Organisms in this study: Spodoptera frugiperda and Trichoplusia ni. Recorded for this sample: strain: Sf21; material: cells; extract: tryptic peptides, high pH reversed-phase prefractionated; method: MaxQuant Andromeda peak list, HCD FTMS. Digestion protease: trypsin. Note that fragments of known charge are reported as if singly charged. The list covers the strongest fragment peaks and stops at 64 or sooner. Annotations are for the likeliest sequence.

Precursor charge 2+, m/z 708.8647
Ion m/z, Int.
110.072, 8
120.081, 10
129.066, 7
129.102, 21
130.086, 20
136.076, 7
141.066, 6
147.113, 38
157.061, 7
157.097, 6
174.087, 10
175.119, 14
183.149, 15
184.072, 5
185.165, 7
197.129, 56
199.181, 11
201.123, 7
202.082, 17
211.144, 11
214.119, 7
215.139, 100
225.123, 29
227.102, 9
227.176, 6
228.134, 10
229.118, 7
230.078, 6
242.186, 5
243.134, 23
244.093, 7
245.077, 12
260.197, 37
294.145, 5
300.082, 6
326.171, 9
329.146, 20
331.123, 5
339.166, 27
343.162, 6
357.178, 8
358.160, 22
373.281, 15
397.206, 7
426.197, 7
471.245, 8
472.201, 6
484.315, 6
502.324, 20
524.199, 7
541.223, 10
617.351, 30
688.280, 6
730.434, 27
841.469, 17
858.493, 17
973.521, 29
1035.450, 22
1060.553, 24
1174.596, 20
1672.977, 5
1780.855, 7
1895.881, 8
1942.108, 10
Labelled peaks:
a2 215.139
y1 147.113
y2 260.197
y5 617.351
b2-H2O 225.123
y8 973.521
b3-H2O 339.166
y6 730.434
y9 1060.553
b2 243.134
int LDE 358.160
y1-H2O 129.102
y10 1174.596
y1-NH3 130.086
y4 502.324
int NS 202.082
y7-NH3 841.469
y7 858.493
y3 373.281
int DE 245.077
int IL-CO 199.181
b5-H2O 541.223
int NS-CO 174.087
int LN 228.134
int LDEI 471.245
b3 357.178
b4-H2O 426.197
int LD 229.118
int LD-CO 201.123
int DQ 244.093
int DQLD 472.201
y4-H2O 484.315
int IL 227.176
int SDQ 331.123
int NS-H2O 184.072
y2-H2O 242.186
Candidate: ELNSDQLDEILK (prob. 99%)
Modified residues: none
Explained intensity: 69%
Precursor neutral mass: 1415.715 Da
Residues the ladder does not order: E1-L2